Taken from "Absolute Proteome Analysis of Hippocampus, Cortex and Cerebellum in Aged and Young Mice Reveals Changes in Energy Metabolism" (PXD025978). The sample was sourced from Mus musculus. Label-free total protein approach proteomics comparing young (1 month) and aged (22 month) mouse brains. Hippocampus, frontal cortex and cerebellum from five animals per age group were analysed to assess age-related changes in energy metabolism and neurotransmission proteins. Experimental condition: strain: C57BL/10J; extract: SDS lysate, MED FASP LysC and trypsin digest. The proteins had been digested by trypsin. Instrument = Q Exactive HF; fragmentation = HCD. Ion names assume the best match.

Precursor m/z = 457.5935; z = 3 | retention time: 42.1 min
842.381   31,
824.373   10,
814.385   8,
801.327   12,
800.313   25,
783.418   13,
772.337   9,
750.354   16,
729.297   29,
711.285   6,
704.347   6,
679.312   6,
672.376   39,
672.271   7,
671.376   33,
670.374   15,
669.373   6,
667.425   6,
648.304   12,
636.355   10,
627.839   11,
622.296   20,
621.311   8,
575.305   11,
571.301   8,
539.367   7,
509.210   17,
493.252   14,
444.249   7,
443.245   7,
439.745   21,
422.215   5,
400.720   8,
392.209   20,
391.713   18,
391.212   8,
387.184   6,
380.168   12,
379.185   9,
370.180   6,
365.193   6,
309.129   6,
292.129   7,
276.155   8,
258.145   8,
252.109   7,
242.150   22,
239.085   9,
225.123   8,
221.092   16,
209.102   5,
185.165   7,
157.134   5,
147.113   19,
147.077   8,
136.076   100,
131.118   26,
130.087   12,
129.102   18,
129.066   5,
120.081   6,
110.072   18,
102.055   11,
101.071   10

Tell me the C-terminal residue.
It is lysine (K).

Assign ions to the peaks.
147.113 [y1 +K], 276.155 [y2 +E], 575.305 [y5 +GLE], 704.347 [y6 +E], 636.355 [y11^2], 539.367 [b5], 667.425 [b6 +Q], 129.102 [y1-H2O], 130.087 [y1-NH3], 258.145 [y2-H2O], 387.184 [y3-H2O], 571.301 [y10-NH3^2], 627.839 [y11-NH3^2], 185.165 [a2], 101.071 [imm. Q], 102.055 [imm. E]

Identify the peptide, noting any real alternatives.
1. VLRVAQEGLEEK 99%

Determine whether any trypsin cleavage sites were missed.
1, namely after R3.

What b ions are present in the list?
b5 and b6.

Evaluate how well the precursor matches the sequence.
Referenced to the computed m/z of 457.5928, the error is +1.6 ppm.